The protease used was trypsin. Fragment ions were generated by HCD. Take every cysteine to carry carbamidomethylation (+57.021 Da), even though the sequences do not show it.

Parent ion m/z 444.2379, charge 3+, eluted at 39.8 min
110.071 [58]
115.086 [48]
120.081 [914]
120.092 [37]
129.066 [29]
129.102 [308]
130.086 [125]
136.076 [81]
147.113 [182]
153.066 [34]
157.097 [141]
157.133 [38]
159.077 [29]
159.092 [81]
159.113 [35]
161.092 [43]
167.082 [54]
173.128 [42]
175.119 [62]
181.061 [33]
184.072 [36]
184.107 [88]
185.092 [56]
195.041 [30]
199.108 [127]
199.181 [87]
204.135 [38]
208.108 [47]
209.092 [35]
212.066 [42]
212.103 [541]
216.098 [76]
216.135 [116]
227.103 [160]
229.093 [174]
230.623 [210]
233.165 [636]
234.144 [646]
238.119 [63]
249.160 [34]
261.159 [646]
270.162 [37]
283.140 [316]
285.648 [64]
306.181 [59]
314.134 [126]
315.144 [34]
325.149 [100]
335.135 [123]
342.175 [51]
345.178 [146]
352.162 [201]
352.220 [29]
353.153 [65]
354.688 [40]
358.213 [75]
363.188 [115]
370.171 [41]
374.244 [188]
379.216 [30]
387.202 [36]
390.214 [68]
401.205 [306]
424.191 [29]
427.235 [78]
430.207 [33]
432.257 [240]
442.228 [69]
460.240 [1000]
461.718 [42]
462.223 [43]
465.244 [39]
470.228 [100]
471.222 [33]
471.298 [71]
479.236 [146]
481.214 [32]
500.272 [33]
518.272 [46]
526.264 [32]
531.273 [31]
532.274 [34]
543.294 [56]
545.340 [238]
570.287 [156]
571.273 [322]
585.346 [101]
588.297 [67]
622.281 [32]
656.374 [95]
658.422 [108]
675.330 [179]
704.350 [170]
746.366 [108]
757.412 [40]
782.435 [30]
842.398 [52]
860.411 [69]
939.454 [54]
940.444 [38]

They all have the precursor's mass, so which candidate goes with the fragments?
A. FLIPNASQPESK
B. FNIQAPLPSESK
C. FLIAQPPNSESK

A, namely FLIPNASQPESK. A count of matched b and y ions gives 15 for A, 4 for B and 6 for C.

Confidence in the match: secure, 99%
Peak labels:
147.11,y1+
234.14,y2+
363.19,y3+
460.24,y4+
230.62,y4++
588.30,y5+
675.33,y6+
746.37,y7+
860.41,y8+
479.24,y9++
261.16,b2+
374.24,b3+
471.30,b4+
585.35,b5+
656.37,b6+
129.10,y1-H2O+
130.09,y1-NH3+
216.14,y2-H2O+
345.18,y3-H2O+
442.23,y4-H2O+
570.29,y5-H2O+
571.27,y5-NH3+
285.65,y5-H2O++
842.40,y8-H2O+
939.45,y9-H2O+
940.44,y9-NH3+
470.23,y9-H2O++
233.17,a2+
159.08,AS internal
184.11,PN-CO internal
199.11,PE-CO internal
209.09,PE-H2O internal
212.10,PN internal
216.10,SQ internal
227.10,PE internal
283.14,PNA internal
314.13,PES internal
370.17,PNAS internal
120.08,imm F